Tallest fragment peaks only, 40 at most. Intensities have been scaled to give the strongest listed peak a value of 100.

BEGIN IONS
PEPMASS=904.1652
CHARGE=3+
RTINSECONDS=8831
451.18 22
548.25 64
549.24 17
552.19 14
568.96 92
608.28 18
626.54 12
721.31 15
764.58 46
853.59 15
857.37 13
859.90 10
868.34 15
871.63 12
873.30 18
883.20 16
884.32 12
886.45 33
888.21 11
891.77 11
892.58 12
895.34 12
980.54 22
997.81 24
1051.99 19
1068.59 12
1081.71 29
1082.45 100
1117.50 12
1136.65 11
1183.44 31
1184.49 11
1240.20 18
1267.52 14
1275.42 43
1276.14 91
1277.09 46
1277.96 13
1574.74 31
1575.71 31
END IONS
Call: [TMTpro]-TSDIFEADFEN[Deamidated]GVK[TMTpro]PK[TMTpro], probability 99%
Elemental formula: C104[13C]21H195N21[15N]6O38
Calculated mass: 2709.4683 Da
Error: +2.0 ppm
Explained intensity: 55%
Protein: Unconventional prefoldin RPB5 interactor (Uri1, Q3TLD5)
Residues: 185-200
What each peak is:
451.18 → y(1)
548.25 → y(2)
980.54 → y(3)
1136.65 → y(5)
568.96 → y(5)²⁺
626.54 → y(6)²⁺
764.58 → y(8)²⁺
857.37 → y(10)²⁺
1051.99 → y(13)²⁺
608.28 → b(3)
721.31 → b(4)
868.34 → b(5)
1068.59 → b(7)
1183.44 → b(8)
1574.74 → b(11)
1082.45 → b(14)²⁺
549.24 → y(2)+i
1184.49 → b(8)+i
1575.71 → b(11)+i

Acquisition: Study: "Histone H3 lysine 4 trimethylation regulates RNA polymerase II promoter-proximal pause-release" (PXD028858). The sample is from Mus musculus. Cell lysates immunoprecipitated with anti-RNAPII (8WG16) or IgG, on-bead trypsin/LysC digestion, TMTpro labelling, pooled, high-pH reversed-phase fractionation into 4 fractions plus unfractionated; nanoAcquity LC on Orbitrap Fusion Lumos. Conditions of this sample: strain: E14 embryonic stem cells, DPY30-mAID; material: cells; extract: immunoprecipitate; mixed conditions: vehicle (DMSO) 0 h and auxin 8 h; anti-RNA polymerase II and IgG control pull-downs. Protease used: trypsin. The spectra come from Orbitrap Fusion Lumos, and fragmentation was by CID. Fragment masses are of low resolution, good to about 0.5 m/z.